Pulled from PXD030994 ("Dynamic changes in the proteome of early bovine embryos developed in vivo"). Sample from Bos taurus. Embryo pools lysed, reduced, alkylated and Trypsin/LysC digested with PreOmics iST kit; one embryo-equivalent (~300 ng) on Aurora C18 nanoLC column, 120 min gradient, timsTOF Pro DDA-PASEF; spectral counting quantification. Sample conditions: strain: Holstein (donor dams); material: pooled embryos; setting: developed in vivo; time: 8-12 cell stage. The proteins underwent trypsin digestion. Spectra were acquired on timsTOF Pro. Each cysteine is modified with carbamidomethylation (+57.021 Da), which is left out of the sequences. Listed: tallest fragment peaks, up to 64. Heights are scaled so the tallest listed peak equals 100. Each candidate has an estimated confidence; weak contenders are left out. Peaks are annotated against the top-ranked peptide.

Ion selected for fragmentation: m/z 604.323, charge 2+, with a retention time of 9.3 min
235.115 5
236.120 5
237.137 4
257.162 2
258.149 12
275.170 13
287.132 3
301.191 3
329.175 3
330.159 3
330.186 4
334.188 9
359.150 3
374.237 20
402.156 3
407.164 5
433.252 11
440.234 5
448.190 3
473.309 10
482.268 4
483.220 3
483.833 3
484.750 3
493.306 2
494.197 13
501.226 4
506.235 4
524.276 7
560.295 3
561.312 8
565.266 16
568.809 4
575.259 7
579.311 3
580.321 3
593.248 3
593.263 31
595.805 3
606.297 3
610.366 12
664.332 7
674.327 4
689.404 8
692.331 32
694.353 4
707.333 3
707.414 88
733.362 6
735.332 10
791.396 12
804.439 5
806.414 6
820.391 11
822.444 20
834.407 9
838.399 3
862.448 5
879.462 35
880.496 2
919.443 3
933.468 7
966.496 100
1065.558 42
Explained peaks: 275.170 (y2 +QK), 374.237 (y3 +V), 473.309 (y4 +V), 610.366 (y5 +H), 707.414 (y6 +P), 822.444 (y7 +D), 879.462 (y8 +G), 440.234 (y8^2+), 966.496 (y9 +S), 1065.558 (y10 +V), 568.809 (y11^2+ +A), 329.175 (b4), 501.226 (b6 +GD), 735.332 (b8 +PH), 834.407 (b9 +V), 933.468 (b10 +V), 804.439 (y7-H2O), 862.448 (y8-NH3), 524.276 (y10-H2O^2+), 560.295 (y11-NH3^2+), 483.220 (b6-H2O), 806.414 (a9), 595.805 (precursor-NH3^2+), 235.115 (internal-PH), 334.188 (internal-PHV), 407.164 (internal-GDPH), 433.252 (internal-PHVV), 561.312 (internal-PHVVQ)
Best candidate: AAVSGDPHVVQK
Estimated confidence: very high, 99%
Modifications: none
Elemental formula: C52H86N16O17
Monoisotopic mass: 1206.6357 Da
Matched intensity: 66%
Backbone bonds with an ion: 10 of 11
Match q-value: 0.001
Measured neutral mass: 1206.631 Da
Specificity: one end was not made by the enzyme